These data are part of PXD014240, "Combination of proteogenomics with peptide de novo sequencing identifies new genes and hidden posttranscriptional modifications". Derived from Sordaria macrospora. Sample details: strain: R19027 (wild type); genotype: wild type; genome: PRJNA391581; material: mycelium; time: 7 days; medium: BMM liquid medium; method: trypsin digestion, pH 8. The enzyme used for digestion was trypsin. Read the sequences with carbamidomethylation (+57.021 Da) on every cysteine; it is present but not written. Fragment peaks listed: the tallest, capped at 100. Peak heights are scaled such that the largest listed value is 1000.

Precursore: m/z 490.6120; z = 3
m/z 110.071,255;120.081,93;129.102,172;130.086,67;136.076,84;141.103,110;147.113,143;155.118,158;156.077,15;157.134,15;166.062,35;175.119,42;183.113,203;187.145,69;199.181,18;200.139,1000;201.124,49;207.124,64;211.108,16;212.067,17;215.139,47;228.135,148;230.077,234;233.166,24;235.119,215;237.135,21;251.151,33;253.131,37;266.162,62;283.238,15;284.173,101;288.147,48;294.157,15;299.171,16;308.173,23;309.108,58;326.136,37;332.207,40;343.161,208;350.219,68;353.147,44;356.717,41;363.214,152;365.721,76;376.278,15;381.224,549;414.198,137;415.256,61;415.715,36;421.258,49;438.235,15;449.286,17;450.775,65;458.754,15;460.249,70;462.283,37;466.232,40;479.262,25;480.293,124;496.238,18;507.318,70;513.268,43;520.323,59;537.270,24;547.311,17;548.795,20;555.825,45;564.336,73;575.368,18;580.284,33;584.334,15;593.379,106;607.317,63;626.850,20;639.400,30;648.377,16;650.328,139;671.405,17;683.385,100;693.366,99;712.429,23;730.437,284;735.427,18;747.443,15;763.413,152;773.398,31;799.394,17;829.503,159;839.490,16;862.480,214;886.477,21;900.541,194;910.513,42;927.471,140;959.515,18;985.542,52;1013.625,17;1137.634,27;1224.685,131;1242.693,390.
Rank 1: NIDNLAVHIVPHK (confidence 99%)
Elemental formula: C66H108N20O18 | Monoisotopic mass: 1468.8150 Da | Share of listed intensity explained: 65% | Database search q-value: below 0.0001 | From protein: Uncharacterized protein (SMACR_01347, A0A8S8ZUU1) | Residues: 1203-1215
Assignments: y_1+ +K (147.113), y_2+ +H (284.173), y_3+ +P (381.224), y_4+ +V (480.293), y_5+ +I (593.379), y_6+ +H (730.437), y_6++ (365.721), y_7+ +V (829.503), y_7++ (415.256), y_8+ +A (900.541), y_8++ (450.775), y_9+ +L (1013.625), y_9++ (507.318), y_10++ +N (564.336), y_11+ +D (1242.693), b_2+ +NI (228.135), b_3+ +D (343.161), y_1-H2O+ (129.102), y_1-NH3+ (130.086), y_2-H2O+ (266.162), y_3-H2O+ (363.214), y_4-H2O+ (462.283), y_10-NH3++ (555.825), y_11-H2O+ (1224.685), b_2-NH3+ (211.108), b_3-NH3+ (326.136), a_2+ (200.139), internal PH-CO (207.124), internal DN (230.077), internal PH (235.119), internal VH (237.135), internal HI (251.151), internal NLA (299.171), internal AVH (308.173), internal VHI (350.219), internal DNLA (414.198), internal LAVH (421.258), internal VHIV (449.286), imm. H (110.071)